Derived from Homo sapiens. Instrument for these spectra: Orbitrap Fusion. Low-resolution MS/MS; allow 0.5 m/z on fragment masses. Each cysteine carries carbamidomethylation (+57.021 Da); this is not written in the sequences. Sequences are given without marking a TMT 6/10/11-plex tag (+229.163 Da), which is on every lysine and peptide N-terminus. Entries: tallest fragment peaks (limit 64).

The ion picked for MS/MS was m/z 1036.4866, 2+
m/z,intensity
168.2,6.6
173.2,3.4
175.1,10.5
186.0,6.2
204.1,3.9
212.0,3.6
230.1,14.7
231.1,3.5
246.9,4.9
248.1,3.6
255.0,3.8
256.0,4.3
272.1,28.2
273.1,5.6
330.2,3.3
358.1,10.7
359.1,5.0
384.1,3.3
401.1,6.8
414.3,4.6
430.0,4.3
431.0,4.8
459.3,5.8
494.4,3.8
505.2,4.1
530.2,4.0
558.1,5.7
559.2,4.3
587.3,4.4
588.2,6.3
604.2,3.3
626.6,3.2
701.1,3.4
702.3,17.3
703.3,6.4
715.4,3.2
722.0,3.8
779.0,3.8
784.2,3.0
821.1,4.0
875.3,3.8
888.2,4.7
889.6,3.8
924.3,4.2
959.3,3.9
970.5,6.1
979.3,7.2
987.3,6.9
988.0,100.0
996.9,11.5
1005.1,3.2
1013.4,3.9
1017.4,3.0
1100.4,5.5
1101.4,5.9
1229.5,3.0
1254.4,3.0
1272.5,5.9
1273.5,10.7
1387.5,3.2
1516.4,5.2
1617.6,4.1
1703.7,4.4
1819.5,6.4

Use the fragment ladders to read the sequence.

Charge 2+ and m/z 1036.4866 put the neutral mass of the precursor at 2070.959 Da.

y ions in order from the C-terminus, measured from water plus a proton (19.018):
y1 175.1: +156.1 = R
y2 272.1: +97.0 = P
y3 401.1: +129.0 = E
y4 530.2: +129.1 = E
Delta (MH+ - last y): 1541.8 = a gap, left open

b ions, from the N-terminus, starting at a proton (1.007):
b1 358.1: +357.1 = Q with the terminal +229.16
b2 459.3: +101.2 = T
b3 587.3: +128.0 = Q
b4 702.3: +115.0 = D
b5 888.2: +185.9 = W
b7 1100.4: +212.2 = a gap that could be D + P, or L/I + V

Across the two ladders, b 1100.4 to the complement of y 530.2: 442.4 = a gap, left open

What the steps support is QTQDW<212.2><442.4>EEPR; they leave the rest open.

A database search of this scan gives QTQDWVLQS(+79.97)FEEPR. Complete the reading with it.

212.2 Da is VL, whose residues add up to 212.152.
442.4 Da is QS(+79.97)F, whose residues add up to 442.125.
The whole peptide comes to 2070.961 Da, against 2070.959 measured.

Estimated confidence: 0.99
Ions assigned:
* 175.1 = y1
* 255.0 = y2-NH3
* 272.1 = y2
* 330.2 = a1
* 358.1 = b1
* 384.1 = y3-NH3
* 401.1 = y3
* 459.3 = b2
* 494.4 = y8-H3PO4^2+
* 530.2 = y4
* 587.3 = b3
* 702.3 = b4
* 703.3 = b4 isotope
* 888.2 = b5
* 970.5 = b6-NH3
* 1100.4 = b7
* 1272.5 = y10-H3PO4
* 1387.5 = y11-H3PO4